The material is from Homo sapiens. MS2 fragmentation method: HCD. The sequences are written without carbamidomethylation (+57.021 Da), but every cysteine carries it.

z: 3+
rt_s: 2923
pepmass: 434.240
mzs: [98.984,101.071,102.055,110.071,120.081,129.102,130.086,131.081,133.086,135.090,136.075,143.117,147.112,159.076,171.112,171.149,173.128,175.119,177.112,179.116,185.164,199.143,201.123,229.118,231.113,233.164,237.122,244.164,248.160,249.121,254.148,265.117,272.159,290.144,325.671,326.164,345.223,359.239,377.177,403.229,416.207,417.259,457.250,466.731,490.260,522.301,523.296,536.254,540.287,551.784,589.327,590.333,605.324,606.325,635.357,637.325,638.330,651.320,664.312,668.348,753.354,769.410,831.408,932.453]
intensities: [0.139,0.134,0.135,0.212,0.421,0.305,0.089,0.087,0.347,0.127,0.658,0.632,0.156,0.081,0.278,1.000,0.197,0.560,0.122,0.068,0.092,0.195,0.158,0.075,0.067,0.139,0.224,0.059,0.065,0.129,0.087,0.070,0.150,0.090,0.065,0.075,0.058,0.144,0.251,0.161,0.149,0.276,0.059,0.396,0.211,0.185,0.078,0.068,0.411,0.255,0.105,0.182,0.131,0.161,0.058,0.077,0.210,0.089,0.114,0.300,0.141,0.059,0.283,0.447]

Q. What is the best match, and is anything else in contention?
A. VVGITYQHIDR, probability 0.99

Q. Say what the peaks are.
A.
- immonium Q, 101.071
- immonium H, 110.071
- immonium Y, 136.075
- int GI-CO, 143.117
- int GI, 171.112
- a2, 171.149
- y1, 175.119
- b2, 199.143
- int ID-CO, 201.123
- int ID, 229.118
- int TY-CO, 237.122
- int GIT-H2O, 254.148
- int TY, 265.117
- int GIT, 272.159
- y2, 290.144
- y5-H2O^2, 325.671
- y5-NH3^2, 326.164
- y3, 403.229
- y6^2, 416.207
- y7^2, 466.731
- y4, 540.287
- y9^2, 551.784
- y5-NH3, 651.320
- y5, 668.348
- y6, 831.408
- y7, 932.453